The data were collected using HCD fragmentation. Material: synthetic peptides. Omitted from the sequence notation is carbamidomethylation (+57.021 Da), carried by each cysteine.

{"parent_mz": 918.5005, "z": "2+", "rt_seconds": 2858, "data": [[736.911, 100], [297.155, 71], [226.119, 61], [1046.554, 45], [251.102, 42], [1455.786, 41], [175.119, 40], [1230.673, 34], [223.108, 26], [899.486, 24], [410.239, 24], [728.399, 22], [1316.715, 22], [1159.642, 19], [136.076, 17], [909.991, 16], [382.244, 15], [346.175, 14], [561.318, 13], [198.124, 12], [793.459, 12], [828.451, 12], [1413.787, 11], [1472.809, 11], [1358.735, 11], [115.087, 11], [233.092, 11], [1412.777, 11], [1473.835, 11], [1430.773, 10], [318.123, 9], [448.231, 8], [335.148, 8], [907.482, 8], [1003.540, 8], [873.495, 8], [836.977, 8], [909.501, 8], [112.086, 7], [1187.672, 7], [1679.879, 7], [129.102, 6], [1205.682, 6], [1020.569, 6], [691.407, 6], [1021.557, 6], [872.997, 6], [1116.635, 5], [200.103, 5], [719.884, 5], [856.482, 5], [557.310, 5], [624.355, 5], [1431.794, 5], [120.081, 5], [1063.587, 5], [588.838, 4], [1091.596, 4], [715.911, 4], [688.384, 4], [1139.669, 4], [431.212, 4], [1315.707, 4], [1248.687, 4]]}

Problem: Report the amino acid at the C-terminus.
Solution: That is arginine (R).

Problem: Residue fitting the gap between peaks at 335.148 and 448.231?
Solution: With a residue mass of 113.084, leucine or isoleucine (L/I) matches the gap of 113.083.

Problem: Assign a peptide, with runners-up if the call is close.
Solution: YSIPQAIFAQRILCR
Confidence: confident, 99%
Other contenders: none in contention

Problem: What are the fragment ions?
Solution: 112.086 (imm(R-NH3)) | 120.081 (imm(F)) | 136.076 (imm(Y)) | 175.119 (y1) | 198.124 (internal PQ-CO) | 200.103 (internal QA) | 223.108 (a2) | 226.119 (internal PQ) | 233.092 (b2-H2O) | 251.102 (b2) | 297.155 (internal PQA) | 318.123 (y2-NH3) | 335.148 (y2) | 346.175 (b3-H2O) | 410.239 (internal IPQA) | 431.212 (y3-NH3) | 448.231 (y3) | 557.310 (internal PQAIF) | 561.318 (y4) | 588.838 (y9++) | 624.355 (y10++) | 688.384 (y11++) | 728.399 (y12-NH3++) | 736.911 (y12++) | 793.459 (y13++) | 828.451 (y6-NH3) | 836.977 (y14++) | 899.486 (y7-NH3) | 909.501 (precursor-H2O++) | 909.991 (precursor-NH3++) | 1046.554 (y8-NH3) | 1063.587 (y8) | 1159.642 (y9-NH3) | 1230.673 (y10-NH3) | 1358.735 (y11-NH3) | 1455.786 (y12-NH3) | 1472.809 (y12)

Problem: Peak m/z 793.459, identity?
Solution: m/z 793.459, ion y13++, the last 13 residues (IPQAIFAQRILCR), charge 2+.

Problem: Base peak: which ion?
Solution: The identity of the m/z 736.911 peak is y12++: the last 12 residues (PQAIFAQRILCR), charge 2+.

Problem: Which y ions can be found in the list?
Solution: y1, y2, y3, y4, y8, y9, y10, y11, y12, y13 and y14.

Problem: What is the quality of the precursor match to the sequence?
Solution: Compared with the calculated m/z (918.5011), the error amounts to -0.6 ppm.